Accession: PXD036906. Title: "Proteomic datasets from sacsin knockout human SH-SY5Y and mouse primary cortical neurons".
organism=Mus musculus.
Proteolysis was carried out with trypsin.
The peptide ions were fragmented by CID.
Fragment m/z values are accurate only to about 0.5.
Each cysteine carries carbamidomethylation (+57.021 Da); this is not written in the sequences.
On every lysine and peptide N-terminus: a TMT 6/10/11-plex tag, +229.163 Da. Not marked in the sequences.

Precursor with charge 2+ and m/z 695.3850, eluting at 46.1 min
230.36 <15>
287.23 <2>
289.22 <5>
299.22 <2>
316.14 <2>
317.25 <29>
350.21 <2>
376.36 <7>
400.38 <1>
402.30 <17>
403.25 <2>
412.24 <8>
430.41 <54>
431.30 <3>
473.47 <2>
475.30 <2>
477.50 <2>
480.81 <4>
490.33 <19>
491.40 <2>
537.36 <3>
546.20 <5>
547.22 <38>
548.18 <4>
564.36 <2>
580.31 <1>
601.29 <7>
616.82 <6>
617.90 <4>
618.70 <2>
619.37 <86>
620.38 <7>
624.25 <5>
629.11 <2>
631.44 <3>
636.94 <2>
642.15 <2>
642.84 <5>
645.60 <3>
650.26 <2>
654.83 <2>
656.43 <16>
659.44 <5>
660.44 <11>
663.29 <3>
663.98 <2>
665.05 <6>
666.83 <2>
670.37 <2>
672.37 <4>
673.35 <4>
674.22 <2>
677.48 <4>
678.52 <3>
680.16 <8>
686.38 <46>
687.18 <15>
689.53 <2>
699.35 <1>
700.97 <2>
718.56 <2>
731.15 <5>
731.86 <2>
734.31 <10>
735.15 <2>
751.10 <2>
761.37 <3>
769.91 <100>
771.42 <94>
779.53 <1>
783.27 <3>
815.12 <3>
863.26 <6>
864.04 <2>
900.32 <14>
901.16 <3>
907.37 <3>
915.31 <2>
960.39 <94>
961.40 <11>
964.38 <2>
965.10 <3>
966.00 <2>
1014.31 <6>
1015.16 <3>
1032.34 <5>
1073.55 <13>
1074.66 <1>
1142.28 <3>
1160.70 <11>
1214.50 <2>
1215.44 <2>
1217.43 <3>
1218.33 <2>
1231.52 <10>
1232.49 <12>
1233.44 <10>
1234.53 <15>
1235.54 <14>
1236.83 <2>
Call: SLPEDENK
Match confidence: confident, 99%
Elemental formula: C54[13C]8H102N12[15N]2O21 | Theoretical neutral mass: 1388.7553 Da | Share of listed intensity explained: 56% | Bond coverage: 6 of 7 | Protein: E3 ubiquitin-protein ligase UBR2 (Ubr2, Q6WKZ8) | Protein's organism: Mus musculus
Peak annotations: 376.36 y1, 490.33 y2, 619.37 y3, 734.31 y4, 960.39 y6, 480.81 y6++, 1073.55 y7, 537.36 y7++, 317.25 b1, 430.41 b2, 656.43 b4, 771.42 b5, 900.32 b6, 601.29 y3-H2O, 412.24 b2-H2O, 289.22 a1, 402.30 a2, 686.38 p-H2O++, 431.30 b2 M+1, 491.40 y2 M+1, 620.38 y3 M+1, 735.15 y4 M+1, 901.16 b6 M+1, 961.40 y6 M+1, 1074.66 y7 M+1